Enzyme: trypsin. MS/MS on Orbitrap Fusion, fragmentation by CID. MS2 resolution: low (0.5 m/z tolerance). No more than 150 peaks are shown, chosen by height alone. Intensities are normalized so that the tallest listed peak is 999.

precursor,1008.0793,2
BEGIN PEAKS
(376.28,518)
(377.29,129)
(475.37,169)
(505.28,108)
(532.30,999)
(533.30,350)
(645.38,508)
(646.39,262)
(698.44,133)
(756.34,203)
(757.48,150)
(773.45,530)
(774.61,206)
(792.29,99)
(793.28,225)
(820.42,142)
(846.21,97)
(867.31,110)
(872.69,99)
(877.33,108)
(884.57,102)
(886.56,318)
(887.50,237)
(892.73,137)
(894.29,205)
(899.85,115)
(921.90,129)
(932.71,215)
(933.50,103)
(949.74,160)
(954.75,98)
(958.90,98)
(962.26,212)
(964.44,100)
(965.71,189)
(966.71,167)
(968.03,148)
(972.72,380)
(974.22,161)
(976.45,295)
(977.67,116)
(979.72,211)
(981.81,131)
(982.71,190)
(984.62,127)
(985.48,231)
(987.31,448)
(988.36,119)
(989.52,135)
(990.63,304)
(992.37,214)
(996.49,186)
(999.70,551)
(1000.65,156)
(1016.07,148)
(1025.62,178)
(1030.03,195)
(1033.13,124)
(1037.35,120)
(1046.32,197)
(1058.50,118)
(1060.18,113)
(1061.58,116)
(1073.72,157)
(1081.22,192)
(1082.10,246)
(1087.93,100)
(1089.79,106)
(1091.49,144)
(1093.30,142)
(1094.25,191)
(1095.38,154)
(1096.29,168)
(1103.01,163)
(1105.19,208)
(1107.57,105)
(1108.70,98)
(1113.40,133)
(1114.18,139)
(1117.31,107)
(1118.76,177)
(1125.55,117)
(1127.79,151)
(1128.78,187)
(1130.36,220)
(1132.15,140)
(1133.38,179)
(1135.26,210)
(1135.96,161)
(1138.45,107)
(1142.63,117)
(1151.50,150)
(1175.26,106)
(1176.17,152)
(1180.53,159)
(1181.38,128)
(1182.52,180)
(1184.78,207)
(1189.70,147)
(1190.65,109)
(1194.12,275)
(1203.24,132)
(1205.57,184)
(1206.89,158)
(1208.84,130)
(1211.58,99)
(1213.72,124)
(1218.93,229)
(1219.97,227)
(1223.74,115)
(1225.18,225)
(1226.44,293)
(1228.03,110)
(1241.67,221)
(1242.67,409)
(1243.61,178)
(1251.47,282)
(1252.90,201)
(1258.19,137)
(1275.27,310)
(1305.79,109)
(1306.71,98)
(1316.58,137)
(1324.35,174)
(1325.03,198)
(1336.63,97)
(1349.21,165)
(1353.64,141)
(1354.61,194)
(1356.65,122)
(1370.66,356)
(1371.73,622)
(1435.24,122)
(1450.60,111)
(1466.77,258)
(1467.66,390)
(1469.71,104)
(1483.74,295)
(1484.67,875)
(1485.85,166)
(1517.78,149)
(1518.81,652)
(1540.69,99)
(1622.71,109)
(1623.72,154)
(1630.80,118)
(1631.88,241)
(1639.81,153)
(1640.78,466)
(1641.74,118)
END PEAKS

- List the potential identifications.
  NNGVLFENQLLQIGVK[TMT6plex] - secure

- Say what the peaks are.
  y1	376.28
y1 isotope	377.29
y2	475.37
y3	532.30
y3 isotope	533.30
y4	645.38
y4 isotope	646.39
b7-H2O	756.34
y5	773.45
y5 isotope	774.61
y6	886.56
y8	1127.79
y9	1241.67
b11	1242.67
b11 isotope	1243.61
b12-NH3	1353.64
b12 or y10	1370.66
b13	1483.74
y11	1517.78
b14	1540.69
b15	1639.81

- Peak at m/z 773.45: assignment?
  That peak, m/z 773.45, is y5: the last 5 residues (QIGVK), charge 1+.

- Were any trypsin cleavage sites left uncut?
  There are none.

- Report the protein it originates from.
  AP-2 complex subunit alpha-1 (AP2A1, O95782), residues 751 to 766.